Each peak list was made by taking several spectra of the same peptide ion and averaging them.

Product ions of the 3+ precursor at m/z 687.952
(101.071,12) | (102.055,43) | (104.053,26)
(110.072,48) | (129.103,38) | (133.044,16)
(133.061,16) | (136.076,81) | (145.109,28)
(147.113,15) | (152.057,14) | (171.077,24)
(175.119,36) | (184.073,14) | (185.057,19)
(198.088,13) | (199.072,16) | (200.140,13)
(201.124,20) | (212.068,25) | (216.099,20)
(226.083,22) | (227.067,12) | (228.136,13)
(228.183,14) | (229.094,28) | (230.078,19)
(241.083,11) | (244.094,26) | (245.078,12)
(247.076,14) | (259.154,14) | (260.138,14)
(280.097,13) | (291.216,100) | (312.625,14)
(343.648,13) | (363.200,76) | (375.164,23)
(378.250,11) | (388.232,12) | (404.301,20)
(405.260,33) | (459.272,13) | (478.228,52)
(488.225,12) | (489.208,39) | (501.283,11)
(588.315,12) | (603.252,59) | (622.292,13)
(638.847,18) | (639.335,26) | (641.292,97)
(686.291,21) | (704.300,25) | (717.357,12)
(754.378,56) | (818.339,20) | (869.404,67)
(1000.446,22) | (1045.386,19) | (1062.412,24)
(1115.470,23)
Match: (itraq4)-DDNNTNEDMDLYDTSR
Estimated probability: 99%
Chemical formula: C78[13C]3H124N23[15N]O37S; Explained intensity: 60%; Bonds covered: 14 of 15; Stretches of unproven order: T14-S15
Marked peaks: 102.055 E immonium, 104.053 M immonium, 136.076 Y immonium, 145.109 intact tag, 175.119 y1, 198.088 internal NT-H2O, 216.099 internal NT, 226.083 internal NE-H2O, 227.067 internal ED-H2O, 229.094 internal NN, 230.078 internal DN, 244.094 internal NE, 245.078 internal ED, 247.076 internal DM, 260.138 b1, 363.200 y3, 375.164 b2, 478.228 y4, 489.208 b3, 603.252 b4, 641.292 y5, 686.291 b5-H2O, 704.300 b5, 754.378 y6, 818.339 b6, 869.404 y7, 1000.446 y8, 1045.386 b8-NH3, 1062.412 b8, 1115.470 y9

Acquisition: The sample analysed here came from Plasmodium falciparum. Precursor fragmentation: HCD.